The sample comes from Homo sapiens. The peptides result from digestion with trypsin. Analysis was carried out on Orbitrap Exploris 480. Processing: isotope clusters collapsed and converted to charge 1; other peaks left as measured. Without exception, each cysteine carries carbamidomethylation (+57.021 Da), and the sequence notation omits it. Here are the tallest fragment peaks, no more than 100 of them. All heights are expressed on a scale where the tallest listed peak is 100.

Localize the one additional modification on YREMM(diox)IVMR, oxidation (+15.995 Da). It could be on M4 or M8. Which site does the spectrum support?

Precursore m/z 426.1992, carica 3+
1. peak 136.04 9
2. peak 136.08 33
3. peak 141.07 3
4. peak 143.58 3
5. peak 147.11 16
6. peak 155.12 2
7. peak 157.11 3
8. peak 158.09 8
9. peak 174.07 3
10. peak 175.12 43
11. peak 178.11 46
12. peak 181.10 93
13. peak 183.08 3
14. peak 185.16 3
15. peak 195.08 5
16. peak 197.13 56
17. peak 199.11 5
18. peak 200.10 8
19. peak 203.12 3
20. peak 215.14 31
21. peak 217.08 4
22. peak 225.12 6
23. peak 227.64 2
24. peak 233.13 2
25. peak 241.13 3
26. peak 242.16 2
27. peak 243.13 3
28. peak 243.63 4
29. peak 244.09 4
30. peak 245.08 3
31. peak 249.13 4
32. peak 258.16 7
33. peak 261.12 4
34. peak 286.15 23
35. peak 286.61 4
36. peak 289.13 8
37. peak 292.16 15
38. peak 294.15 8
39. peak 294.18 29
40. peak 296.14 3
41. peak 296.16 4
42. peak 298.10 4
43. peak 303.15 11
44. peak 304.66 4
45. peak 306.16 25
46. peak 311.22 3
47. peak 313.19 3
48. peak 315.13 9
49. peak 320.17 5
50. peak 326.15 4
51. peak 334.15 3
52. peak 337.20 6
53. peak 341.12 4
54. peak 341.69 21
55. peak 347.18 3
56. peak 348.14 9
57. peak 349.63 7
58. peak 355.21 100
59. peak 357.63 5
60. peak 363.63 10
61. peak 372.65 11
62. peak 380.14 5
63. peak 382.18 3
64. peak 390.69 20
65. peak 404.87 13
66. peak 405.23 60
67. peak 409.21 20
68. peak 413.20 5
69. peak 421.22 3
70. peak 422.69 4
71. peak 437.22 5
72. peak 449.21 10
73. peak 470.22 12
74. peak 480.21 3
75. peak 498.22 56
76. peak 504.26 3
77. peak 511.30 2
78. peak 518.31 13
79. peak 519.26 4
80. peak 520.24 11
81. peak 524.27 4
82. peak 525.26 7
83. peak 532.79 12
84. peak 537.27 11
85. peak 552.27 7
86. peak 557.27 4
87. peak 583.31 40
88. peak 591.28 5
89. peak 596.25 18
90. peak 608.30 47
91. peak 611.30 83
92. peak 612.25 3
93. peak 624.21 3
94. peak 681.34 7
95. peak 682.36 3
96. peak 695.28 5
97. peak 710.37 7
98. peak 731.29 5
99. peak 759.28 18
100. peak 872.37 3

The evidence from y(2) at 306.16, y(3) at 405.23 and b(5) at 759.28 fits M4 and not M8. The modified residue is M4: YREM(ox)M(diox)IVMR.

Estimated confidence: fairly high
What each peak is: 175.12 -> y(1) +R, 306.16 -> y(2) +M, 405.23 -> y(3) +V, 203.12 -> y(3)^2+, 518.31 -> y(4) +I, 681.34 -> y(5) +M(diox), 557.27 -> y(8)^2+ +REM(ox), 320.17 -> b(2) +YR, 449.21 -> b(3) +E, 596.25 -> b(4) +M(ox), 759.28 -> b(5) +M(diox), 380.14 -> b(5)^2+, 872.37 -> b(6) +I, 157.11 -> y(1)-H2O, 158.09 -> y(1)-NH3, 289.13 -> y(2)-NH3, 525.26 -> y(8)-CH4SO^2+, 303.15 -> b(2)-NH3, 695.28 -> b(5)-CH4SO, 421.22 -> a(3), 731.29 -> a(5), 404.87 -> p-CH4SO^3+, 136.08 -> imm Y